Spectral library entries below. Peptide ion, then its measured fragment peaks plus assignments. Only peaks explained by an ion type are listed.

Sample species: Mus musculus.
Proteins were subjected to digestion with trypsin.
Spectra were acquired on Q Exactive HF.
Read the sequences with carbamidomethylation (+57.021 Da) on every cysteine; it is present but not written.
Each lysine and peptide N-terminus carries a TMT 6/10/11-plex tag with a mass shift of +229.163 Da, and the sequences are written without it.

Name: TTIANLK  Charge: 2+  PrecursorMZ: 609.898
(230.17, 100) cleaved tag
(331.22, 18) b1
(376.28, 28) y1
(432.27, 17) b2
(489.36, 5) y2
(517.36, 5) a3
(545.35, 5) b3
(603.40, 13) y3
(616.39, 11) b4
(674.44, 14) y4
(730.43, 14) b5
(787.52, 4) y5
(843.51, 5) b6
(888.57, 4) y6
Confidence: confident